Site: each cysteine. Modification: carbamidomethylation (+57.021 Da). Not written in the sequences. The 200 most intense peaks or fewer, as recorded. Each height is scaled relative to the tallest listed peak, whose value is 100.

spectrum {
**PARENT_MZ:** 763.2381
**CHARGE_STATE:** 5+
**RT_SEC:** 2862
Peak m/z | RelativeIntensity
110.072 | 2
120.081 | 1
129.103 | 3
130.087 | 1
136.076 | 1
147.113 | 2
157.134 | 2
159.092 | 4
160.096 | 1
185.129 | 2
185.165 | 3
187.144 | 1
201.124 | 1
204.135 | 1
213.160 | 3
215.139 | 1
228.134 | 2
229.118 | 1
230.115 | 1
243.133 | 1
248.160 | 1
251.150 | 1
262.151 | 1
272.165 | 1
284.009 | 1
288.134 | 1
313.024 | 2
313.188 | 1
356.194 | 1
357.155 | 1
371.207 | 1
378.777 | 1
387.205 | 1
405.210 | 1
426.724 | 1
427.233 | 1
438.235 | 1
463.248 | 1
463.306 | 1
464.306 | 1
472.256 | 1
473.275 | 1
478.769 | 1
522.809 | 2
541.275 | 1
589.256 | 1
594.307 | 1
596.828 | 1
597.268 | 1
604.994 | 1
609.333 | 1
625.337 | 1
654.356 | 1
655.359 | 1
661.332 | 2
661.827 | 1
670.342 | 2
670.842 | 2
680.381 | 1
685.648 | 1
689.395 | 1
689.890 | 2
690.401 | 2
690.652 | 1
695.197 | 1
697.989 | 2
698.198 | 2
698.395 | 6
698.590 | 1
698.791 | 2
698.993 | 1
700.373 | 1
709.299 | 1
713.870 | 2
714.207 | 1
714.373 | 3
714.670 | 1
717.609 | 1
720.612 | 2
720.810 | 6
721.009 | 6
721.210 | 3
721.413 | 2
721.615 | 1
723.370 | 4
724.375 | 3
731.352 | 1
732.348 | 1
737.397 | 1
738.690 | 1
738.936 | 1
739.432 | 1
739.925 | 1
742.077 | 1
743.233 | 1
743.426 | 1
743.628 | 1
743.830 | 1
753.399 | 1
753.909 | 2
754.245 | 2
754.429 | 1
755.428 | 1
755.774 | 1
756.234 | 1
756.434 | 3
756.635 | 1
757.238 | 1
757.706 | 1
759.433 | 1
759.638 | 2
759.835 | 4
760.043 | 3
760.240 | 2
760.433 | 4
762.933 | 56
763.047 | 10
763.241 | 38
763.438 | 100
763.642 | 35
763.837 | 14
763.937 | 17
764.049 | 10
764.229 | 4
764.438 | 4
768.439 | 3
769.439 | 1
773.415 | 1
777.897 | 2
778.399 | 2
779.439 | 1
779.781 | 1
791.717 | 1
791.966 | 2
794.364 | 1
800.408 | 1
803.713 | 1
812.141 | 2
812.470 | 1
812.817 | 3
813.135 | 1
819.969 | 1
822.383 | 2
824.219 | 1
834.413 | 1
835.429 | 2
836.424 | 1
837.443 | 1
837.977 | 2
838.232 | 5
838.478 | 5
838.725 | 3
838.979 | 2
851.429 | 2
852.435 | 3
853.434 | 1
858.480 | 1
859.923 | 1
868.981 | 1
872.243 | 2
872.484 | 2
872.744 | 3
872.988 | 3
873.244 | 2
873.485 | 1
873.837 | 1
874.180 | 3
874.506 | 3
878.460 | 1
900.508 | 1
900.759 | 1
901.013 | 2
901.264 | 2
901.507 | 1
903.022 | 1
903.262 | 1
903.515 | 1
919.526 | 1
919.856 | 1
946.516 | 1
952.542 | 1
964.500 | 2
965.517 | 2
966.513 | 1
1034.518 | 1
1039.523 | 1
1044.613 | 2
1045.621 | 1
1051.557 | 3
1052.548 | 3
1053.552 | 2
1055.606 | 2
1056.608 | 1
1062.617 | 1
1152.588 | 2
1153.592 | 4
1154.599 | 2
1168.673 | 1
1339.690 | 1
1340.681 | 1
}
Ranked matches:
1) VILHGEHAVVHGKVALAVSLNLRTFLRLQPHSN[+0.9840]GK (outside chance, 30%)
2) VILHGEHAVVHGKVALAVSLNLRTFLRLQPHSNGK as its M+1 isotope (outside chance, 10%)
3) VILHGEHAVVHGKVALAVSLN[+0.9840]LRTFLRLQPHSNGK (outside chance, 10%)
4) VILHGEHAVVHGKVALAVSLNLRTFLRLQ[+0.9840]PHSNGK (outside chance, 10%)
5) another sequence or form (uncertain, 40%)
Measured neutral mass: 3811.154 Da
Fragment annotation for the first candidate:
  110.072 Imm-H
  120.081 Imm-F
  129.103 y1-18
  130.087 y1-17
  147.113 y1
  185.165 a2
  204.135 y2
  213.160 b2
  463.306 b4
  464.306 b4 iso1
  478.769 b9(2+)
  596.828 b11(2+)
  680.381 b13-18(2+)
  689.395 b13(2+)
  698.198 y32(5+)
  698.395 y32(5+) iso1
  698.590 y32(5+) iso2
  698.791 y32(5+) iso3
  720.810 y33(5+)
  721.009 y33(5+) iso1
  721.210 y33(5+) iso2
  721.413 y33(5+) iso3
  738.936 b14(2+)
  739.432 b14(2+) iso1
  743.426 y34(5+)
  743.628 y34(5+) iso1
  743.830 y34(5+) iso2
  755.774 y20(3+)
  759.638 p-18(5+)
  759.835 p-17(5+)
  763.241 p(5+)
  763.438 p(5+) iso1
  763.642 p(5+) iso2
  763.837 p(5+) iso3
  779.439 y21(3+)
  779.781 y21(3+) iso1
  874.180 y24(3+)
  1055.606 b10
  1056.608 b10 iso1
  1168.673 y21(2+)

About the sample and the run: Taxonomy: Homo sapiens. Proteins were cut into peptides with trypsin. Fragmentation by HCD.